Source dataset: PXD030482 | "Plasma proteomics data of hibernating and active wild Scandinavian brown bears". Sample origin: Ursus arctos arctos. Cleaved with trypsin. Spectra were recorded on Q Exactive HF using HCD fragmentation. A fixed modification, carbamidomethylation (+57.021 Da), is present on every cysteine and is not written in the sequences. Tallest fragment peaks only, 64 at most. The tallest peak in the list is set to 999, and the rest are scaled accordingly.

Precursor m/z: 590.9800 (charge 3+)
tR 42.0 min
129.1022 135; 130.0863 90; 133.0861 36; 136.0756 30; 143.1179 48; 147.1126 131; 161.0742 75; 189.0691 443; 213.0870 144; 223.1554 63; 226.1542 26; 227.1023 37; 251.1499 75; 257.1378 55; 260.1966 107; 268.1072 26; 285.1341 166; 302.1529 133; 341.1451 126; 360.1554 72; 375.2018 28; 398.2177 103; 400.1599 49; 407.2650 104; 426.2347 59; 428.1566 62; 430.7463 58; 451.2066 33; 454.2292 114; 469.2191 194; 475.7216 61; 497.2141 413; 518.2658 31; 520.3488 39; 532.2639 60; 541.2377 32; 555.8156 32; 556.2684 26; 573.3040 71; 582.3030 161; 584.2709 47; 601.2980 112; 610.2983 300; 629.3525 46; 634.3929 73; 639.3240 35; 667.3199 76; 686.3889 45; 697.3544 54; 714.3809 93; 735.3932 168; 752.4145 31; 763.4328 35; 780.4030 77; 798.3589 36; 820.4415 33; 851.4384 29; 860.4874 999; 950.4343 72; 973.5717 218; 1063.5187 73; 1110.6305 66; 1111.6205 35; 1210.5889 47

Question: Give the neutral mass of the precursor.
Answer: Computed: 1769.918 Da. Method: (m/z − 1.00728) × 3.

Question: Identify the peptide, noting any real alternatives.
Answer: MGLPDFHIPENLFLK
Assignment confidence: 0.99

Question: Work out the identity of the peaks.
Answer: 147.1126 [y1]; 260.1966 [y2]; 407.2650 [y3]; 520.3488 [y4]; 634.3929 [y5]; 763.4328 [y6]; 860.4874 [y7]; 430.7463 [y7²⁺]; 973.5717 [y8]; 1110.6305 [y9]; 555.8156 [y9²⁺]; 629.3525 [y10²⁺]; 735.3932 [y12²⁺]; 820.4415 [y14²⁺]; 189.0691 [b2]; 302.1529 [b3]; 798.3589 [b7]; 129.1022 [y1-H2O]; 130.0863 [y1-NH3]; 161.0742 [a2]; 213.0870 [int PD]; 223.1554 [int HI-CO]; 227.1023 [int PE]; 251.1499 [int HI]; 257.1378 [int FH-CO]; 285.1341 [int FH]; 341.1451 [int PEN]; 360.1554 [int PDF]; 375.2018 [int NLF]; 398.2177 [int FHI]; 400.1599 [int DFH]; 454.2292 [int IPEN]; 497.2141 [int PDFH]; 601.2980 [int PENLF]; 610.2983 [int PDFHI]; 714.3809 [int PENLFL]